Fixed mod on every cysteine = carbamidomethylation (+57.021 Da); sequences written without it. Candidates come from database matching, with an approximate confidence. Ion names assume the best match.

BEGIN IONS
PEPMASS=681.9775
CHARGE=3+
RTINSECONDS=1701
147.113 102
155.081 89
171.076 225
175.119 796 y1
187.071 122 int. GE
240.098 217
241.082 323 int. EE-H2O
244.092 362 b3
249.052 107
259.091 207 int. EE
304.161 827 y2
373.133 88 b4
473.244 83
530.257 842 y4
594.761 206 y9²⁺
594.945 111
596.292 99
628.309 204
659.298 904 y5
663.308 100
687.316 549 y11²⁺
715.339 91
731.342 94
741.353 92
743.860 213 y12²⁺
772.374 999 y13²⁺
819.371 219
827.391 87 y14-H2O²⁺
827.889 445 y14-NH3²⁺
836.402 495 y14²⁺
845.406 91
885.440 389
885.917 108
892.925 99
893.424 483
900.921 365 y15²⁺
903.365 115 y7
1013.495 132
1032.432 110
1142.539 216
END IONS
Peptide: GGEEQGLGKREEDEPEER [firm, 99%]
Modifications: none
Mass error: -1.7 ppm
Explained intensity: 70%
Neutral mass: 2042.911 Da

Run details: The sample originates from Homo sapiens. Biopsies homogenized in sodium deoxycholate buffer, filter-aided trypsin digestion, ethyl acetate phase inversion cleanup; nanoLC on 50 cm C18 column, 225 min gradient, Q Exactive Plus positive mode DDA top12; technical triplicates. Experimental condition: material: colon mucosa biopsy; clinical group: rheumatoid arthritis, gastrointestinal healthy; method: label-free LC-MS/MS, Q Exactive Plus, positive DDA. The technique used to fragment the peptides was HCD.